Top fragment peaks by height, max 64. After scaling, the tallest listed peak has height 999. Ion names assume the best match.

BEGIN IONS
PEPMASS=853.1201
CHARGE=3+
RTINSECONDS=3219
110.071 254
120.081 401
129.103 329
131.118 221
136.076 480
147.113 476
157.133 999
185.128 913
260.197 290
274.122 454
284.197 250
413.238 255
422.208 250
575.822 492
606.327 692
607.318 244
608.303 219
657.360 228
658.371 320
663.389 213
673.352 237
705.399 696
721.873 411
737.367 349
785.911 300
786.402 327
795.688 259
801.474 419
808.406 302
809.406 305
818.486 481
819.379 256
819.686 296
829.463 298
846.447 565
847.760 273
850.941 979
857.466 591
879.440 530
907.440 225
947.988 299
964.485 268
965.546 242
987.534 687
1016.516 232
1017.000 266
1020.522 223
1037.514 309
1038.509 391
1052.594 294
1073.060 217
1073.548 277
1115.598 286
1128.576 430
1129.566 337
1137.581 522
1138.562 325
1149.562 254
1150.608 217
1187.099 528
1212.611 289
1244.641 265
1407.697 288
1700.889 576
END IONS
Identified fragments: 147.11 y1; 260.20 y2; 801.47 y7; 987.53 y9; 1115.60 y10; 1244.64 y11; 1407.70 y12; 1700.89 y15; 850.94 y15^2; 947.99 y16^2; 1016.52 y17^2; 1073.06 y18^2; 1137.58 y19^2; 1187.10 y20^2; 185.13 b2; 284.20 b3; 413.24 b4; 663.39 b6; 857.47 b7; 575.82 b10^2; 657.36 b11^2; 721.87 b12^2; 785.91 b13^2; 907.44 b16^2; 1020.52 b18^2; 1149.56 b20^2; 129.10 y1-H2O; 1128.58 y19-H2O^2; 157.13 a2; 110.07 immonium H; 136.08 immonium Y
Peptide call: ALVELHH(cam)PPVYEQGEGLLEELK
Confidence in the match: fairly confident, 85%
Mods: carbamidomethylation on H7
Mass error: +6.3 ppm
Intensity explained: 54%
Cleavages seen: 15 of 21
Neutral mass: 2556.338 Da
Order not fixed by the main ion series: A1-L2, P8-V10, G14-E15

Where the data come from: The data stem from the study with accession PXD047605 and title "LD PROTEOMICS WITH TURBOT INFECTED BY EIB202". This sample is of Scophthalmus maximus origin. Experimental condition: material: liver lipid droplets; time: 48 hours post-injection; treatment: PBS injection (control). Digest: trypsin. The instrument in this experiment was Q Exactive HF; ions were fragmented by HCD.